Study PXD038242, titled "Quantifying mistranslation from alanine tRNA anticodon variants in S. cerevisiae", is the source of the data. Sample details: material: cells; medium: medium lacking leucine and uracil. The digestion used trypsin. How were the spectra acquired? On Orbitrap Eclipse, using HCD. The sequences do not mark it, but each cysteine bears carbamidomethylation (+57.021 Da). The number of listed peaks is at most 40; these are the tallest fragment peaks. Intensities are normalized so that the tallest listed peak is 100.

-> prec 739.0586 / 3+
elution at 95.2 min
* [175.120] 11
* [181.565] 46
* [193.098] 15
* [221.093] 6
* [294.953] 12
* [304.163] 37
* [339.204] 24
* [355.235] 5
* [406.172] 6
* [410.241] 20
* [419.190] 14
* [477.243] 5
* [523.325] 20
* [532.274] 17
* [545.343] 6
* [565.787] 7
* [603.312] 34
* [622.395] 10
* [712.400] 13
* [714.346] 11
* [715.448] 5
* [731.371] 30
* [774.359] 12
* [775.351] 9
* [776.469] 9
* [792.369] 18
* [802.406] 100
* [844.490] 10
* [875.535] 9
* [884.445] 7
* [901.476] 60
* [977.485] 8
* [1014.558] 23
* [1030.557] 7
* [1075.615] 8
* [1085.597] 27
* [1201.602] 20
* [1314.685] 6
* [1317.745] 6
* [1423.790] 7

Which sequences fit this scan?
GYGQSWLPAK[+42.0106]ALVAQAIDER [0.99]

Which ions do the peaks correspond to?
m/z 175.12: y1
m/z 193.10: a2
m/z 221.09: b2
m/z 304.16: y2
m/z 339.20: PAK[+42.0106] internal
m/z 355.24: K[+42.0106]AL internal
m/z 406.17: b4
m/z 410.24: PAK[+42.0106]A internal
m/z 419.19: y3
m/z 523.33: PAK[+42.0106]AL internal
m/z 532.27: y4
m/z 565.79: b10^2
m/z 603.31: y5
m/z 622.40: PAK[+42.0106]ALV internal
m/z 712.40: y13^2
m/z 714.35: y6-NH3
m/z 731.37: y6
m/z 774.36: b7-H2O
m/z 792.37: b7
m/z 802.41: y7
m/z 884.45: y8-NH3
m/z 901.48: y8
m/z 1014.56: y9
m/z 1085.60: y10
m/z 1201.60: b11
m/z 1314.69: b12
m/z 1423.79: y13

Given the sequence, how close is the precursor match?
By calculation the m/z is 739.0550, which means an error of +4.8 ppm.

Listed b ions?
b2, b4, b7, b10, b11 and b12.